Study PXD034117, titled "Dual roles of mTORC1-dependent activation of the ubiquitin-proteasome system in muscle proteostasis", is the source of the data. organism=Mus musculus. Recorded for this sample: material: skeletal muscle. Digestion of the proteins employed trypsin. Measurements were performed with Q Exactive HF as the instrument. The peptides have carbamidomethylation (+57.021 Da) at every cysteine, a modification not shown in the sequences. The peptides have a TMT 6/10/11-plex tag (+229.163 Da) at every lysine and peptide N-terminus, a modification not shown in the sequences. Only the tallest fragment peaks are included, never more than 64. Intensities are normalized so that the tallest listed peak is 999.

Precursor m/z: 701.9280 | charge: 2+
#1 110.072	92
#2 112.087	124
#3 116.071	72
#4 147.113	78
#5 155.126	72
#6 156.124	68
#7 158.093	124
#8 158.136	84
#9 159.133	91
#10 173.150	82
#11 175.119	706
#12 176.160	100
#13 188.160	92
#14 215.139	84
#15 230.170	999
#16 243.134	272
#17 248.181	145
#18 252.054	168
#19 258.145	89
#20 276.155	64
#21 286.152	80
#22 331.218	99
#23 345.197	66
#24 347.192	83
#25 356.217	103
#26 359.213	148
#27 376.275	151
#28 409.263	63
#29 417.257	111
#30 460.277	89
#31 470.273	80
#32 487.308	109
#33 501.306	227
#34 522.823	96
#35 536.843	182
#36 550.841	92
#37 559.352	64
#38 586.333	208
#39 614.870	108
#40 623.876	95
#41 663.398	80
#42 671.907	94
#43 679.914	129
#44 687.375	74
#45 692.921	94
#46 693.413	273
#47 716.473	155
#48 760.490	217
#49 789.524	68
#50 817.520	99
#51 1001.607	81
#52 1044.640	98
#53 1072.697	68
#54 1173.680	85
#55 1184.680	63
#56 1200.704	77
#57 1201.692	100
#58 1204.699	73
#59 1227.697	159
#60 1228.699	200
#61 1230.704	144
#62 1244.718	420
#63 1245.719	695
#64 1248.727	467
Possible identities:
  EKTPSVQR | 99%
Modified residues: only the fixed ones
Calculated monoisotopic mass: 1401.8346 Da
Precursor mass error: +4.9 ppm
Intensity explained: 40%
Bonds covered: 6 of 7
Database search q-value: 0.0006
Source protein: Proline rich basic protein 1 (Prob1, A0A087WR45)
Precursor neutral mass: 1401.841 Da
Marked peaks: 175.119: y1, 586.333: y5, 687.375: y6, 1044.640: y7, 522.823: y7++, 359.213: b1, 716.473: b2, 817.520: b3, 1001.607: b5, 501.306: b5++, 550.841: b6++, 614.870: b7++, 158.093: y1-NH3, 286.152: y2-NH3, 331.218: a1, 789.524: a3, 692.921: parent-H2O++, 693.413: parent-NH3++, 112.087: R-NH3 immonium, 230.170: intact tag